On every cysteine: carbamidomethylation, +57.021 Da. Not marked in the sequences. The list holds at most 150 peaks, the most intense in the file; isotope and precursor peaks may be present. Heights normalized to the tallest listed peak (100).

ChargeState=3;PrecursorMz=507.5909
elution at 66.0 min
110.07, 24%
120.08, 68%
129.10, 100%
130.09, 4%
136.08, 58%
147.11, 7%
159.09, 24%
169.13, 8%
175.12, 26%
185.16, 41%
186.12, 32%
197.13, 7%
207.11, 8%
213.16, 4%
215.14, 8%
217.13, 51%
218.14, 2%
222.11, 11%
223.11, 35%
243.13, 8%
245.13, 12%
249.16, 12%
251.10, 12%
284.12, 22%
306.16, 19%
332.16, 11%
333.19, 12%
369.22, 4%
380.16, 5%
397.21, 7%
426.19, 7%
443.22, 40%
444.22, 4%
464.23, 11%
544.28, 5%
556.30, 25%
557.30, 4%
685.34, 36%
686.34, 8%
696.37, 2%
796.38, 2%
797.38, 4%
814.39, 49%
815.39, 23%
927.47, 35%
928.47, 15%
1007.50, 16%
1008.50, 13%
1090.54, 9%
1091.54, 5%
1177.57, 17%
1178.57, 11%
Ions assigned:
  175.12 y1
  306.16 y2
  443.22 y3
  222.11 y3(2+)
  556.30 y4
  685.34 y5
  814.39 y6
  927.47 y7
  464.23 y7(2+)
  1090.54 y8
  1177.57 y9
  197.13 b2
  426.19 y3-NH3
  796.38 y6-H2O
  169.13 a2
  215.14 internal LE-CO
  217.13 internal PF-CO
  223.11 internal SY-CO
  243.13 internal LE
  245.13 internal PF
  251.10 internal SY
  332.16 internal PFS
  110.07 immonium H
  120.08 immonium F
  136.08 immonium Y
  218.14 internal PF-CO 13C
  444.22 y3 13C
  557.30 y4 13C
  686.34 y5 13C
  815.39 y6 13C
  928.47 y7 13C
  1091.54 y8 13C
  1178.57 y9 13C
Possible sequences:
- VPFSYLEEIHMR (99%)
Mods: none | Elemental formula: C70H105N17O19S | Precursor mass error: +1.0 ppm | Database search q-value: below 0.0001 | Observed mass: 1519.751 Da

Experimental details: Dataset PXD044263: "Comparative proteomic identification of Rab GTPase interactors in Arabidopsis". Biological source: Arabidopsis thaliana. Sample conditions: strain: Col-0; material: roots; treatment: naphthyl acetic acid; dose: 5 µM; time: 3 days after treatment (17 days growth); medium: 0.3x Murashige and Skoog, 1% sucrose, liquid; extract: anti-GFP co-immunoprecipitation of crosslinked microsomes. Enzyme used for proteolysis: trypsin. Recorded on Q Exactive.